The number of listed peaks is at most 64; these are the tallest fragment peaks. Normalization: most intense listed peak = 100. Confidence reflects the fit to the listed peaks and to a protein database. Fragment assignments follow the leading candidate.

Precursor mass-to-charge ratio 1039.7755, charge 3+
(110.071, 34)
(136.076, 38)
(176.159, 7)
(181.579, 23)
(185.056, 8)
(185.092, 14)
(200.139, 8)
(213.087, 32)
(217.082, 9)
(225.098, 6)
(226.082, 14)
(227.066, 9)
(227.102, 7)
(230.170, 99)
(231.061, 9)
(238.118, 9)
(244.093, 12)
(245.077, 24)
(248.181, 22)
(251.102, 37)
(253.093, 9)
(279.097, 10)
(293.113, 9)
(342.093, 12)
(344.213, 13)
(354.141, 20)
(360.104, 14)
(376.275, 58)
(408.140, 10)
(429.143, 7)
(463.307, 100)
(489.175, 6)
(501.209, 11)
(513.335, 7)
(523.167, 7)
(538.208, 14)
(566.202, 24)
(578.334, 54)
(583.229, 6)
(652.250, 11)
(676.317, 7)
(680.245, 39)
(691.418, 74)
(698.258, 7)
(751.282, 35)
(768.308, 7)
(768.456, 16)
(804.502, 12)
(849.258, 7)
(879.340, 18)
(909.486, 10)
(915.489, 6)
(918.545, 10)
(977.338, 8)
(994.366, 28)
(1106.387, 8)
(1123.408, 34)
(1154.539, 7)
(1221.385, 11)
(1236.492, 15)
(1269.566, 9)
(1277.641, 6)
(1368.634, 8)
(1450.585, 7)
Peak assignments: 376.275 = y1 | 463.307 = y2 | 578.334 = y3 | 691.418 = y4 | 804.502 = y5 | 918.545 = y6 | 1277.641 = y9 | 849.258 = b7 | 1221.385 = b10 | 429.143 = b4-H3PO4 | 566.202 = b5-H3PO4 | 680.245 = b6-H3PO4 | 751.282 = b7-H3PO4 | 879.340 = b8-H3PO4 | 994.366 = b9-H3PO4 | 1123.408 = b10-H3PO4 | 1236.492 = b11-H3PO4 | 1450.585 = b13-H3PO4 | 217.082 = int DE-CO | 225.098 = int DH-CO | 227.066 = int DE-H2O | 231.061 = int DD | 244.093 = int QD | 245.077 = int DE | 251.102 = int DY-CO | 253.093 = int DH | 279.097 = int DY | 293.113 = int YE | 342.093 = int EDD-H2O | 360.104 = int EDD | 408.140 = int DYE | 523.167 = int DYED | 110.071 = immonium H | 136.076 = immonium Y | 230.170 = tag ion
Suggested sequence: [Acetyl]-AS[Phospho]MDHNAQDELVDYEDDENILDSK[TMT6plex]
Confidence in the match: almost certain
Modified residues: acetylation on the N-terminus, phosphorylation on S2 and a TMT 6/10/11-plex tag on K24
Calculated monoisotopic mass: 3116.3008 Da
Precursor error: +1.2 ppm
Intensity explained: 73%
Bond coverage: 9 of 23
Residues the ladder does not order: A1-A7, Q8-E10, L11-E15, D16-E18

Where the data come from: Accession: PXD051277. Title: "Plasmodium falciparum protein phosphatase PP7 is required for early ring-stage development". Sample origin: Plasmodium falciparum 3D7. Saponin-lysed schizont pellets, urea lysis, LysC/trypsin digestion, TMT10plex labelling and pooling, SMOAC (TiO2 then Fe-NTA) phosphopeptide enrichment, basic reversed-phase fractionation; Orbitrap Eclipse with HCD MS2 or SPS-MS3 acquisition. Experimental condition: strain: 3D7 DiCre PP7-HA:loxP; material: schizonts (saponin-lysed parasite pellet); medium: RPMI 1640 with Albumax II in human erythrocytes; extract: SMOAC phosphopeptide enrichment, basic reversed-phase fractionation; tmt channels: vehicle (DMSO) vs rapamycin-induced PP7 disruption, 5 each; fraction: fraction 4. The proteins had been digested by trypsin. Acquisition: HCD on Orbitrap Eclipse.